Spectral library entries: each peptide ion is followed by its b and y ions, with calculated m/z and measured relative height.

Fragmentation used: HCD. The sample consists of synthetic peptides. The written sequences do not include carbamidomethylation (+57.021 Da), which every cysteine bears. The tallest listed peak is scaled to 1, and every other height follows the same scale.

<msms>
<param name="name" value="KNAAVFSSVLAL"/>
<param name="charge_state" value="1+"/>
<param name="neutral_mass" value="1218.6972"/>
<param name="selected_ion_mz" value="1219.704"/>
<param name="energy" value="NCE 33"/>
<ions>
<ion mz="484.288" rel="1.00" ann="b5"/>
<ion mz="904.489" rel="0.79" ann="b9"/>
<ion mz="631.356" rel="0.65" ann="b6"/>
<ion mz="1017.573" rel="0.61" ann="b10"/>
<ion mz="805.420" rel="0.52" ann="b8"/>
<ion mz="1088.610" rel="0.42" ann="b11"/>
<ion mz="718.388" rel="0.39" ann="b7"/>
<ion mz="385.219" rel="0.34" ann="b4"/>
<ion mz="314.182" rel="0.20" ann="b3"/>
<ion mz="243.145" rel="0.18" ann="b2"/>
<ion mz="316.223" rel="0.02" ann="y3"/>
<ion mz="736.424" rel="0.02" ann="y7"/>
</ions>
</msms>

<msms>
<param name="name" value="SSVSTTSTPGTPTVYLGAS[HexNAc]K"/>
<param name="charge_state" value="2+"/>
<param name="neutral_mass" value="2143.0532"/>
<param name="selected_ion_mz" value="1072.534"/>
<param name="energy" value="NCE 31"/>
<ions>
<ion mz="1393.721" rel="1.00" ann="y12"/>
<ion mz="361.172" rel="0.47" ann="b4"/>
<ion mz="274.140" rel="0.33" ann="b3"/>
<ion mz="751.347" rel="0.32" ann="b8"/>
<ion mz="462.219" rel="0.29" ann="b5"/>
<ion mz="841.430" rel="0.26" ann="y6"/>
<ion mz="1581.801" rel="0.26" ann="y14"/>
<ion mz="1138.599" rel="0.25" ann="y9"/>
<ion mz="565.283" rel="0.24" ann="y4"/>
<ion mz="563.267" rel="0.21" ann="b6"/>
<ion mz="1006.469" rel="0.19" ann="b11"/>
<ion mz="1494.769" rel="0.11" ann="y13"/>
<ion mz="678.367" rel="0.09" ann="y5"/>
<ion mz="175.071" rel="0.08" ann="b2"/>
<ion mz="650.299" rel="0.08" ann="b7"/>
<ion mz="1303.638" rel="0.07" ann="b14"/>
<ion mz="147.113" rel="0.06" ann="y1"/>
</ions>
</msms>

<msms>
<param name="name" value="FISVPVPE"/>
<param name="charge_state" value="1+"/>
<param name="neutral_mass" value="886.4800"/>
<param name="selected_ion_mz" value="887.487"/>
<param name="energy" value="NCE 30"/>
<ions>
<ion mz="245.113" rel="1.00" ann="y2"/>
<ion mz="441.234" rel="0.15" ann="y4"/>
<ion mz="348.192" rel="0.13" ann="b3"/>
<ion mz="261.160" rel="0.12" ann="b2"/>
<ion mz="544.313" rel="0.04" ann="b5"/>
<ion mz="447.260" rel="0.02" ann="b4"/>
<ion mz="540.303" rel="0.02" ann="y5"/>
<ion mz="643.381" rel="0.01" ann="b6"/>
</ions>
</msms>

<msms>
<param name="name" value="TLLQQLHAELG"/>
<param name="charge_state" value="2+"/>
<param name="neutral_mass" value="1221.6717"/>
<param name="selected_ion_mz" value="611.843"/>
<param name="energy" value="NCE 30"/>
<ions>
<ion mz="189.123" rel="1.00" ann="y2"/>
<ion mz="1034.563" rel="1.00" ann="b9"/>
<ion mz="767.405" rel="0.90" ann="y7"/>
<ion mz="526.262" rel="0.72" ann="y5"/>
<ion mz="639.346" rel="0.54" ann="y6"/>
<ion mz="456.282" rel="0.28" ann="b4"/>
<ion mz="215.139" rel="0.27" ann="b2"/>
<ion mz="905.520" rel="0.17" ann="b8"/>
<ion mz="517.785" rel="0.12" ann="b9 2+"/>
<ion mz="584.340" rel="0.12" ann="b5"/>
<ion mz="834.483" rel="0.09" ann="b7"/>
<ion mz="453.264" rel="0.06" ann="b8 2+"/>
<ion mz="318.166" rel="0.05" ann="y3"/>
<ion mz="697.424" rel="0.05" ann="b6"/>
</ions>
</msms>

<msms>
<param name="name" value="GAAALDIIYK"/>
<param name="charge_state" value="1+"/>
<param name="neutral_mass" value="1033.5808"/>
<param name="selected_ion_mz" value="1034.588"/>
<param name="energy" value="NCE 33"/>
<ions>
<ion mz="499.251" rel="1.00" ann="b6"/>
<ion mz="612.335" rel="0.71" ann="b7"/>
<ion mz="271.140" rel="0.48" ann="b4"/>
<ion mz="310.176" rel="0.36" ann="y2"/>
<ion mz="384.224" rel="0.35" ann="b5"/>
<ion mz="423.260" rel="0.28" ann="y3"/>
<ion mz="200.103" rel="0.25" ann="b3"/>
<ion mz="536.344" rel="0.22" ann="y4"/>
<ion mz="651.371" rel="0.15" ann="y5"/>
<ion mz="147.113" rel="0.10" ann="y1"/>
<ion mz="725.419" rel="0.10" ann="b8"/>
<ion mz="764.455" rel="0.06" ann="y6"/>
<ion mz="835.492" rel="0.04" ann="y7"/>
<ion mz="906.529" rel="0.03" ann="y8"/>
<ion mz="129.066" rel="0.02" ann="b2"/>
<ion mz="888.483" rel="0.02" ann="b9"/>
</ions>
</msms>

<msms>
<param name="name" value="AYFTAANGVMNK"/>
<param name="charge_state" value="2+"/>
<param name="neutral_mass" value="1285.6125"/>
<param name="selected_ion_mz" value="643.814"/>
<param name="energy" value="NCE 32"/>
<ions>
<ion mz="235.108" rel="1.00" ann="b2"/>
<ion mz="905.451" rel="1.00" ann="y9"/>
<ion mz="804.403" rel="0.86" ann="y8"/>
<ion mz="733.366" rel="0.80" ann="y7"/>
<ion mz="1052.519" rel="0.72" ann="y10"/>
<ion mz="392.196" rel="0.53" ann="y3"/>
<ion mz="662.329" rel="0.47" ann="y6"/>
<ion mz="261.156" rel="0.31" ann="y2"/>
<ion mz="548.286" rel="0.27" ann="y5"/>
<ion mz="147.113" rel="0.19" ann="y1"/>
<ion mz="382.176" rel="0.18" ann="b3"/>
<ion mz="483.224" rel="0.09" ann="b4"/>
<ion mz="491.265" rel="0.06" ann="y4"/>
<ion mz="625.298" rel="0.05" ann="b6"/>
<ion mz="453.229" rel="0.03" ann="y9 2+"/>
<ion mz="796.362" rel="0.03" ann="b8"/>
</ions>
</msms>

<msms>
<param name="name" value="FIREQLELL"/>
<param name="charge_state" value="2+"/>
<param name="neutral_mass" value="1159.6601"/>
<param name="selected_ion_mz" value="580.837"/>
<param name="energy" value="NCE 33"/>
<ions>
<ion mz="916.489" rel="1.00" ann="b7"/>
<ion mz="787.446" rel="0.22" ann="b6"/>
<ion mz="245.186" rel="0.19" ann="y2"/>
<ion mz="674.362" rel="0.19" ann="b5"/>
<ion mz="1029.573" rel="0.15" ann="b8"/>
<ion mz="132.102" rel="0.13" ann="y1"/>
<ion mz="900.515" rel="0.05" ann="y7"/>
<ion mz="337.685" rel="0.04" ann="b5 2+"/>
<ion mz="417.261" rel="0.04" ann="b3"/>
<ion mz="394.227" rel="0.03" ann="b6 2+"/>
<ion mz="546.303" rel="0.03" ann="b4"/>
<ion mz="261.160" rel="0.02" ann="b2"/>
<ion mz="458.748" rel="0.02" ann="b7 2+"/>
</ions>
</msms>

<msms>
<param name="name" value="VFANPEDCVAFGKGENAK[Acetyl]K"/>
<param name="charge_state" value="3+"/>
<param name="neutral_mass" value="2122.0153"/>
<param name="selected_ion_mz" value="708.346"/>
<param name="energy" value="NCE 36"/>
<ions>
<ion mz="247.144" rel="1.00" ann="b2"/>
<ion mz="846.406" rel="0.69" ann="y15 2+"/>
<ion mz="873.479" rel="0.64" ann="y8"/>
<ion mz="1091.584" rel="0.64" ann="y10"/>
<ion mz="688.362" rel="0.50" ann="y6"/>
<ion mz="1020.547" rel="0.47" ann="y9"/>
<ion mz="317.218" rel="0.34" ann="y2"/>
<ion mz="147.113" rel="0.23" ann="y1"/>
<ion mz="318.181" rel="0.23" ann="b3"/>
<ion mz="733.359" rel="0.20" ann="y13 2+"/>
<ion mz="502.298" rel="0.16" ann="y4"/>
<ion mz="1190.653" rel="0.16" ann="y11"/>
<ion mz="388.255" rel="0.14" ann="y3"/>
<ion mz="797.880" rel="0.14" ann="y14 2+"/>
<ion mz="816.457" rel="0.12" ann="y7"/>
<ion mz="1465.710" rel="0.12" ann="y13"/>
<ion mz="546.296" rel="0.10" ann="y10 2+"/>
<ion mz="675.845" rel="0.10" ann="y12 2+"/>
<ion mz="1350.683" rel="0.10" ann="y12"/>
<ion mz="510.777" rel="0.08" ann="y9 2+"/>
<ion mz="437.243" rel="0.06" ann="y8 2+"/>
<ion mz="631.341" rel="0.06" ann="y5"/>
<ion mz="595.830" rel="0.05" ann="y11 2+"/>
<ion mz="432.224" rel="0.03" ann="b4"/>
<ion mz="938.947" rel="0.03" ann="y17 2+"/>
</ions>
</msms>

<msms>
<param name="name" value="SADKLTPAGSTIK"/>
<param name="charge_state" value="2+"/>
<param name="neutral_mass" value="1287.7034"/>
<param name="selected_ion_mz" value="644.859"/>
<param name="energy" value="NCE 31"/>
<ions>
<ion mz="673.388" rel="1.00" ann="y7"/>
<ion mz="774.436" rel="0.98" ann="y8"/>
<ion mz="887.520" rel="0.60" ann="y9"/>
<ion mz="515.282" rel="0.40" ann="b5"/>
<ion mz="616.330" rel="0.32" ann="b6"/>
<ion mz="508.311" rel="0.20" ann="y10 2+"/>
<ion mz="402.198" rel="0.18" ann="b4"/>
<ion mz="565.824" rel="0.18" ann="y11 2+"/>
<ion mz="147.113" rel="0.16" ann="y1"/>
<ion mz="159.076" rel="0.10" ann="b2"/>
<ion mz="274.103" rel="0.10" ann="b3"/>
<ion mz="260.197" rel="0.08" ann="y2"/>
<ion mz="505.298" rel="0.08" ann="y5"/>
<ion mz="601.343" rel="0.08" ann="y12 2+"/>
<ion mz="1130.642" rel="0.08" ann="y11"/>
<ion mz="1015.615" rel="0.06" ann="y10"/>
<ion mz="1029.521" rel="0.06" ann="b11"/>
<ion mz="361.245" rel="0.04" ann="y3"/>
<ion mz="841.441" rel="0.04" ann="b9"/>
<ion mz="1142.605" rel="0.04" ann="b12"/>
<ion mz="448.277" rel="0.02" ann="y4"/>
<ion mz="576.335" rel="0.02" ann="y6"/>
<ion mz="784.420" rel="0.02" ann="b8"/>
</ions>
</msms>

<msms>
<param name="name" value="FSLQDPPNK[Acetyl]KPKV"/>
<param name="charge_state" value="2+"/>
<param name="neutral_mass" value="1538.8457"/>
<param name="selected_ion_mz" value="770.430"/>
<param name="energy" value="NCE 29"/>
<ions>
<ion mz="949.583" rel="1.00" ann="y8"/>
<ion mz="475.295" rel="0.31" ann="y8 2+"/>
<ion mz="591.277" rel="0.22" ann="b5"/>
<ion mz="343.234" rel="0.10" ann="y3"/>
<ion mz="653.380" rel="0.10" ann="y11 2+"/>
<ion mz="1064.610" rel="0.10" ann="y9"/>
<ion mz="852.530" rel="0.08" ann="y7"/>
<ion mz="235.108" rel="0.07" ann="b2"/>
<ion mz="471.329" rel="0.04" ann="y4"/>
<ion mz="476.250" rel="0.04" ann="b4"/>
<ion mz="696.896" rel="0.04" ann="y12 2+"/>
<ion mz="348.192" rel="0.03" ann="b3"/>
<ion mz="596.838" rel="0.03" ann="y10 2+"/>
<ion mz="1069.531" rel="0.03" ann="b9"/>
<ion mz="246.181" rel="0.02" ann="y2"/>
<ion mz="1192.668" rel="0.02" ann="y10"/>
<ion mz="426.769" rel="0.01" ann="y7 2+"/>
<ion mz="532.809" rel="0.01" ann="y9 2+"/>
<ion mz="641.434" rel="0.01" ann="y5"/>
<ion mz="755.477" rel="0.01" ann="y6"/>
</ions>
</msms>

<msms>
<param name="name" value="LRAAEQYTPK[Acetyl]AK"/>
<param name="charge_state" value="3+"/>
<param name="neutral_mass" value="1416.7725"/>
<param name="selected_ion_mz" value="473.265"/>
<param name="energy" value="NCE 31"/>
<ions>
<ion mz="485.308" rel="1.00" ann="y4"/>
<ion mz="669.368" rel="0.56" ann="b6"/>
<ion mz="541.309" rel="0.41" ann="b5"/>
<ion mz="586.356" rel="0.25" ann="y5"/>
<ion mz="832.431" rel="0.18" ann="b7"/>
<ion mz="388.255" rel="0.17" ann="y3"/>
<ion mz="412.267" rel="0.16" ann="b4"/>
<ion mz="243.158" rel="0.15" ann="y4 2+"/>
<ion mz="749.419" rel="0.13" ann="y6"/>
<ion mz="335.188" rel="0.08" ann="b6 2+"/>
<ion mz="467.243" rel="0.08" ann="b8 2+"/>
<ion mz="147.113" rel="0.05" ann="y1"/>
<ion mz="271.158" rel="0.05" ann="b5 2+"/>
<ion mz="218.150" rel="0.04" ann="y2"/>
<ion mz="270.192" rel="0.03" ann="b2"/>
<ion mz="293.682" rel="0.03" ann="y5 2+"/>
<ion mz="341.230" rel="0.02" ann="b3"/>
</ions>
</msms>

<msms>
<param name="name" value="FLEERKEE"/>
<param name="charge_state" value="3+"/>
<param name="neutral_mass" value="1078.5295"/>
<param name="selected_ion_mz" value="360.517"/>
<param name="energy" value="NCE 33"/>
<ions>
<ion mz="819.384" rel="1.00" ann="y6"/>
<ion mz="690.342" rel="0.84" ann="y5"/>
<ion mz="148.060" rel="0.29" ann="y1"/>
<ion mz="561.299" rel="0.29" ann="y4"/>
<ion mz="466.745" rel="0.27" ann="b7 2+"/>
<ion mz="410.196" rel="0.26" ann="y6 2+"/>
<ion mz="345.674" rel="0.14" ann="y5 2+"/>
<ion mz="402.224" rel="0.11" ann="b6 2+"/>
<ion mz="405.198" rel="0.07" ann="y3"/>
<ion mz="281.153" rel="0.04" ann="y4 2+"/>
</ions>
</msms>

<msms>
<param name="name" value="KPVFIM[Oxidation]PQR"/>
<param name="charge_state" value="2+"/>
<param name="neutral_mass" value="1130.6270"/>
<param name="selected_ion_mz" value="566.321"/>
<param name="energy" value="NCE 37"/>
<ions>
<ion mz="175.119" rel="1.00" ann="y1"/>
<ion mz="807.418" rel="0.68" ann="y6"/>
<ion mz="1003.539" rel="0.41" ann="y8"/>
<ion mz="400.230" rel="0.36" ann="y3"/>
<ion mz="660.350" rel="0.34" ann="y5"/>
<ion mz="906.487" rel="0.32" ann="y7"/>
<ion mz="226.155" rel="0.30" ann="b2"/>
<ion mz="547.266" rel="0.23" ann="y4"/>
<ion mz="325.223" rel="0.16" ann="b3"/>
<ion mz="502.273" rel="0.11" ann="y8 2+"/>
<ion mz="472.292" rel="0.09" ann="b4"/>
</ions>
</msms>